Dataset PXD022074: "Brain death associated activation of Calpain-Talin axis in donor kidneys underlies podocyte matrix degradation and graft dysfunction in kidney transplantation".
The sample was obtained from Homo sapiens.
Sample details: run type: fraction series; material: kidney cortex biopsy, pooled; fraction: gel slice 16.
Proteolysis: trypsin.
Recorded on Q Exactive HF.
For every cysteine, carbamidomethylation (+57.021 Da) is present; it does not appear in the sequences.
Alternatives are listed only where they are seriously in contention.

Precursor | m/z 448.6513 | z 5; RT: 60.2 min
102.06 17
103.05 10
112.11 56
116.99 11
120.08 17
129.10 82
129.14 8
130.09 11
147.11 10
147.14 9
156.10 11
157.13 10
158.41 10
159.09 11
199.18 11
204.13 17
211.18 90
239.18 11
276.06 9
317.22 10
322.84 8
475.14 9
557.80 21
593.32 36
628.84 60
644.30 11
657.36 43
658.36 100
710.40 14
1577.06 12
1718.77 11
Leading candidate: IKWAEELIAAFKEHQQLGK
Match confidence: fairly high, 90%
Modified residues: none; Elemental formula: C104H163N27O28; Calculated mass: 2238.2161 Da; Error: +1.8 ppm; Intensity explained: 41%; Bond coverage: 7 of 18; Protein match: Citramalyl-CoA lyase, mitochondrial (CLYBL, Q8N0X4); Species: Homo sapiens; Neutral mass: 2238.220 Da
Labelled peaks: y1-H2O 129.10, y11^2 628.84, y10^2 593.32, y9^2 557.80, y2 204.13, Imm-E 102.06, Imm-F 120.08, y6 710.40, Imm-W 159.09, y1-NH3 130.09, y3 317.22, y1 147.11